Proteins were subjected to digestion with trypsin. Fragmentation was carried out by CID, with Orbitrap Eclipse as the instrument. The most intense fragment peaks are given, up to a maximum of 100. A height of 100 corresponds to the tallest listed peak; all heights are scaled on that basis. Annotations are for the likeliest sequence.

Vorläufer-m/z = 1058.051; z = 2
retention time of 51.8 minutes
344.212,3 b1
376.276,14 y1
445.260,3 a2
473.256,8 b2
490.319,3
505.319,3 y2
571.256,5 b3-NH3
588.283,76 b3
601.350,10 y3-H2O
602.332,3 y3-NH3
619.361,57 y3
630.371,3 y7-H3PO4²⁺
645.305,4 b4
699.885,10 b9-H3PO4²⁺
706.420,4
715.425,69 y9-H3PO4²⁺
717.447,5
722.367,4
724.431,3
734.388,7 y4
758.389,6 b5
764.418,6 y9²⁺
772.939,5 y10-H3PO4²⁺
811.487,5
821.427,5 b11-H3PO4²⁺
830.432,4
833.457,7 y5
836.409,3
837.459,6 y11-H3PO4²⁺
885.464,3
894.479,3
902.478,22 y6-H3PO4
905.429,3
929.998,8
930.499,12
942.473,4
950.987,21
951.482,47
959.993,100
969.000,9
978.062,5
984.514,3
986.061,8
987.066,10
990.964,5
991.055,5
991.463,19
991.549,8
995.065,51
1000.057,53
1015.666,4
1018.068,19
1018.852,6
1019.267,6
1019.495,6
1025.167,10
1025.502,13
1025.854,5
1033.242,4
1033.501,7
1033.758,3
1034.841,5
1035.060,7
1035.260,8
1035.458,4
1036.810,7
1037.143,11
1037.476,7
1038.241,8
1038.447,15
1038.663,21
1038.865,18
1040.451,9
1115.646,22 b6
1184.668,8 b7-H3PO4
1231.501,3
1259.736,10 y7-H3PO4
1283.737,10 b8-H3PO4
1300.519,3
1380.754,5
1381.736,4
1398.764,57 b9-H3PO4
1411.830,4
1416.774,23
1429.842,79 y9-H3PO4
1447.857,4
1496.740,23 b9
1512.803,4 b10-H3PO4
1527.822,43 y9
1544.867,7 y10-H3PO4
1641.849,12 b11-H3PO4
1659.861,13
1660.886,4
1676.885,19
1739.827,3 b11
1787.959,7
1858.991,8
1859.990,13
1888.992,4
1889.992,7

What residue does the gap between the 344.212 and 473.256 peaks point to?
The two peaks differ by 129.044; this matches glutamate (E), residue mass 129.043.

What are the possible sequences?
1. (+229.16)-NEDGIK(+229.16)S(+79.97)VDNEK(+229.16): secure

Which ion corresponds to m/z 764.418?
Assignment for m/z 764.418: y9²⁺, i.e. the last 9 residues (GIKSVDNEK), charge 2+.

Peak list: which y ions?
y1, y2, y3, y4, y5 and y9.

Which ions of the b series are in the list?
b1, b2, b3, b4, b5, b6, b9 and b11.